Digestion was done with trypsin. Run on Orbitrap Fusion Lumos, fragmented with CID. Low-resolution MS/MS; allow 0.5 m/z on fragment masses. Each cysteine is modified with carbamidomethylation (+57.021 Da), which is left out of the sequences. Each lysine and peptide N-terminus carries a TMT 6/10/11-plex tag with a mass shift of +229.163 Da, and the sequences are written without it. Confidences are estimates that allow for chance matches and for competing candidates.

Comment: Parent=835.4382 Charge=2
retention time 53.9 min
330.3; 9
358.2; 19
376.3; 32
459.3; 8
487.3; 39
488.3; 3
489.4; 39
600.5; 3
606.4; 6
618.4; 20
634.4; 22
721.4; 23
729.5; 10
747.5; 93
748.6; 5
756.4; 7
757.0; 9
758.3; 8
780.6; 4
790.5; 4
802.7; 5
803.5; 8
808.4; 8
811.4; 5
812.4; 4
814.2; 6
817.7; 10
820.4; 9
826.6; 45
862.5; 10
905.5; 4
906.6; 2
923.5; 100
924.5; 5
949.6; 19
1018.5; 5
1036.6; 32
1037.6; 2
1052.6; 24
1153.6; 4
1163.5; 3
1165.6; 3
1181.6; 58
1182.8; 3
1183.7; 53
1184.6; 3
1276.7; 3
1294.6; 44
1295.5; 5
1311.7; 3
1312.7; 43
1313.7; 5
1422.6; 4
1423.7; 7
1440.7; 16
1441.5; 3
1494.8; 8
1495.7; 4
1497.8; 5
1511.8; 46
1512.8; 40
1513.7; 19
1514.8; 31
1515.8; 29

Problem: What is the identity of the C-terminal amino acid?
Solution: Lysine (K).

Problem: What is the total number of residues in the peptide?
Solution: Peptide length = 10 residues.

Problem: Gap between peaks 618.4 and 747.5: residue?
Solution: Subtraction gives 129.1, which matches the residue mass of glutamate (E) (129.0).

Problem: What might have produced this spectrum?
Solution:
1. QEFSSDEEIK - 99%

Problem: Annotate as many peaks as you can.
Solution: 330.3 a1, 358.2 b1, 376.3 y1, 459.3 a2, 487.3 b2, 488.3 b2 iso1, 489.4 y2, 600.5 y3-H2O, 606.4 a3, 618.4 y3, 634.4 b3, 721.4 b4, 729.5 y4-H2O, 747.5 y4, 748.6 y4 iso1, 790.5 b5-H2O, 808.4 b5, 826.6 precursor-H2O(2+), 862.5 y5, 905.5 b6-H2O, 906.6 b6-H2O iso1, 923.5 b6, 924.5 b6 iso1, 949.6 y6, 1018.5 y7-H2O, 1036.6 y7, 1037.6 y7 iso1, 1052.6 b7, 1153.6 a8, 1163.5 b8-H2O, 1165.6 y8-H2O, 1181.6 b8, 1182.8 b8 iso1, 1183.7 y8, 1184.6 y8 iso1, 1276.7 b9-H2O, 1294.6 b9, 1295.5 b9 iso1, 1312.7 y9, 1313.7 y9 iso1

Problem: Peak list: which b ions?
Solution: b1, b2, b3, b4, b5, b6, b7, b8 and b9.

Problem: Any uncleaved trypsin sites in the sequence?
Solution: None present.

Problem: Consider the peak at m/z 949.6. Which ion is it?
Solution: Identity of m/z 949.6: y6 - the last 6 residues (SDEEIK), charge 1+.

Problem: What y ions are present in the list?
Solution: y1, y2, y3, y4, y5, y6, y7, y8 and y9.